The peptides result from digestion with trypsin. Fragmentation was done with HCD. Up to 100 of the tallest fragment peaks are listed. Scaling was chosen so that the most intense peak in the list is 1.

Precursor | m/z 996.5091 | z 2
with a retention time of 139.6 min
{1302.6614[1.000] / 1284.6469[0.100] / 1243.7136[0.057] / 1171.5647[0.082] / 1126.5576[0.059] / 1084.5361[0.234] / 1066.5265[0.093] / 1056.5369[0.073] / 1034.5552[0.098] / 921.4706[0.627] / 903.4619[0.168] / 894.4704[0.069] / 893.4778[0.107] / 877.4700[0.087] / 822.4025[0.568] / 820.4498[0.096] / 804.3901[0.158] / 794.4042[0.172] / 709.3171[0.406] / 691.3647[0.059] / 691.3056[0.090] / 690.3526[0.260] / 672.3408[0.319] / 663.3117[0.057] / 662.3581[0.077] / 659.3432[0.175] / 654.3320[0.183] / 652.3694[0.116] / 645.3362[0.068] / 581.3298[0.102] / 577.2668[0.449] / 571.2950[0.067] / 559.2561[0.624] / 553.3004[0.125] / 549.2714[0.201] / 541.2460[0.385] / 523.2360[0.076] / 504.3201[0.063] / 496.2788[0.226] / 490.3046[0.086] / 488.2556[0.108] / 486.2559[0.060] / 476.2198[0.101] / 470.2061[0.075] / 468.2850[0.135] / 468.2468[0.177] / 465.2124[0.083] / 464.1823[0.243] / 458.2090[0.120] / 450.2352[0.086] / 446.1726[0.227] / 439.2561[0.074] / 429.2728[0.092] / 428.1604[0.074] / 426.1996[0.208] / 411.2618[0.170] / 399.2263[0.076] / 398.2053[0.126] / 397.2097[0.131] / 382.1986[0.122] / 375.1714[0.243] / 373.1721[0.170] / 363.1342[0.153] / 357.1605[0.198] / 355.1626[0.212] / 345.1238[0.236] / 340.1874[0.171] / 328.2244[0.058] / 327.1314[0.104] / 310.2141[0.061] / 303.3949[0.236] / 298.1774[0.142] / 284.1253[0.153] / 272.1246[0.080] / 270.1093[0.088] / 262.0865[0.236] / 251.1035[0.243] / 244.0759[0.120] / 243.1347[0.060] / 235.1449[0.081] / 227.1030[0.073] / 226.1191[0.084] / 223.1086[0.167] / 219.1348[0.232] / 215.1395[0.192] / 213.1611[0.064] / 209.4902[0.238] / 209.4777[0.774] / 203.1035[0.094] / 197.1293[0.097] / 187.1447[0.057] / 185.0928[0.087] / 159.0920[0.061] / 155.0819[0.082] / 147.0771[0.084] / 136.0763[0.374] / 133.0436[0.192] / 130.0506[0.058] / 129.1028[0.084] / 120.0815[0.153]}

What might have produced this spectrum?
TTC[Carbamidomethyl]TLIPGDGVGPELVYSL (near certain, 99%)

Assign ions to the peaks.
m/z 1302.66: y13
m/z 559.26: b5-H2O
m/z 577.27: b5
m/z 136.08: imm(Y)
m/z 672.34: b6-H2O
m/z 690.35: b6
m/z 375.17: int. C[Carbamidomethyl]TL
m/z 464.18: b4
m/z 345.12: b3-H2O
m/z 219.13: y2
m/z 446.17: b4-H2O
m/z 426.20: int. PGDGV
m/z 549.27: a5
m/z 357.16: int. C[Carbamidomethyl]TL-H2O
m/z 133.04: imm(C(cam))
m/z 340.19: int. PEL
m/z 363.13: b3
m/z 284.13: int. GPE
m/z 397.21: int. GPEL
m/z 382.20: y3
m/z 488.26: int. C[Carbamidomethyl]TLI
m/z 327.13: int. PGDG
m/z 476.22: int. TC[Carbamidomethyl]TL
m/z 1284.65: y13-H2O
m/z 820.45: y7
m/z 203.10: b2
m/z 270.11: int. PGD
m/z 185.09: b2-H2O
m/z 877.47: y8
m/z 272.12: int. DGV
m/z 662.36: a6
m/z 439.26: int. PELV
m/z 310.21: int. TLI-H2O
m/z 328.22: int. TLI

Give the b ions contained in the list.
b2, b3, b4, b5 and b6.